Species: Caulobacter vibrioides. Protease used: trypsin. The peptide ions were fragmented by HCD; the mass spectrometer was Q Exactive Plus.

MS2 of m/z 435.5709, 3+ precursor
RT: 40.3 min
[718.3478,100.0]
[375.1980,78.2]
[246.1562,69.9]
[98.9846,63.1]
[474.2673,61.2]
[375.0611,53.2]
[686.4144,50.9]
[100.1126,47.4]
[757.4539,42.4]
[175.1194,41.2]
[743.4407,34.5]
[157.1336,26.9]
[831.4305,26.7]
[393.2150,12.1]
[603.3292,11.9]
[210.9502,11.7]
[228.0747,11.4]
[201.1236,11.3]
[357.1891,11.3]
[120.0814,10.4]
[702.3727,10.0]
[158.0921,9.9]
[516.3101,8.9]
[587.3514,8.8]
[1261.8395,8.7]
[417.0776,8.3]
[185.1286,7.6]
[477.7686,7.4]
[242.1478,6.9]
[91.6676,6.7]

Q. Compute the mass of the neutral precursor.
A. 1303.691 Da = 3 × (m/z − 1.00728).

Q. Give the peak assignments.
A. y_1 +R (175.1194) | y_2 +A (246.1562) | y_3 +E (375.1980) | y_4 +V (474.2673) | y_5 +L (587.3514) | y_6 +D (702.3727) | b_5 (603.3292) | b_6 +D (718.3478) | b_7 +L (831.4305) | y_1-NH3 (158.0921) | y_3-H2O (357.1891) | immonium F (120.0814)

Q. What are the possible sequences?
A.
  LRDFADLVEAR (99%)

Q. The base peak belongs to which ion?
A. It is b_6 at m/z 718.3478: the first 6 residues (LRDFAD), charge 1+.

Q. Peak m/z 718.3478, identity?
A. Identity of m/z 718.3478: b_6 - the first 6 residues (LRDFAD), charge 1+.